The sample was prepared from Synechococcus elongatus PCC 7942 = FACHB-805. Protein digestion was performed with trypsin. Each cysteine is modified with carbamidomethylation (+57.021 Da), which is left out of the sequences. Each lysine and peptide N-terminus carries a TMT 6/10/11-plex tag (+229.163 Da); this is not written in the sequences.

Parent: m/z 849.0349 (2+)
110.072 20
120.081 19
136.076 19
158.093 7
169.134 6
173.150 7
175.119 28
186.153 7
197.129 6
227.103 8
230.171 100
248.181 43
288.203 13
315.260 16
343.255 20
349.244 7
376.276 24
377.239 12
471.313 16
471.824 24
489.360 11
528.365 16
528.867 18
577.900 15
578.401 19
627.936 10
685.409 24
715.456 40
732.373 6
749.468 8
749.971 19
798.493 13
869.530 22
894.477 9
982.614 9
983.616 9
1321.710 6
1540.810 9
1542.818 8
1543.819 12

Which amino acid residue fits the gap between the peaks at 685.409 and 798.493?
The spacing comes out at 113.084. That corresponds to leucine or isoleucine (L/I), residue mass 113.084.

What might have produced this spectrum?
IQVDLAIPELK [99%]

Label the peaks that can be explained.
y1 (376.28), y2 (489.36), y4 (715.46), b1 (343.26), b2 (471.31), b4 (685.41), b5 (798.49), b6 (869.53), b7 (982.61), a1 (315.26), intact tag (230.17), b7+i (983.62)

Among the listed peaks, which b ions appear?
b1, b2, b4, b5, b6 and b7.

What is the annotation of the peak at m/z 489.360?
The ion y2 accounts for m/z 489.360: the last 2 residues (LK), charge 1+.